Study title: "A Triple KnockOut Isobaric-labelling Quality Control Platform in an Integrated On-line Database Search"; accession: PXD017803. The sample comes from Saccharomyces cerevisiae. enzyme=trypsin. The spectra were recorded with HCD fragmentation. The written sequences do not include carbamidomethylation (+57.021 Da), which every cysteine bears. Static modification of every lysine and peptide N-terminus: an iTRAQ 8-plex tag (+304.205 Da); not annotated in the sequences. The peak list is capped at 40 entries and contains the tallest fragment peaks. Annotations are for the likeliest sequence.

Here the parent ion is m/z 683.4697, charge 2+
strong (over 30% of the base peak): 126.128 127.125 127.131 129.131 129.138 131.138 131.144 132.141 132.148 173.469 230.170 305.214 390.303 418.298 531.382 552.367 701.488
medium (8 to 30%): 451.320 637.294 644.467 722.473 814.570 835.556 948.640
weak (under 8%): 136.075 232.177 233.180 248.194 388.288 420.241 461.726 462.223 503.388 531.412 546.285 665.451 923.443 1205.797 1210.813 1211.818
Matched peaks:
mz,ion
451.320,y1
552.367,y2
665.451,y3
722.473,y4
835.556,y5
948.640,y6
418.298,b1
531.382,b2
644.467,b3
701.488,b4
814.570,b5
390.303,a1
503.388,a2
305.214,whole tag
Proposed sequence: LLLGITK
Match confidence: near certain, 99%
Chemical formula: C50[13C]14H116N14[15N]2O15; Cleavages seen: 6 of 6; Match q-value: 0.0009; Source protein: m7GpppN-mRNA hydrolase (DCP2, P53550)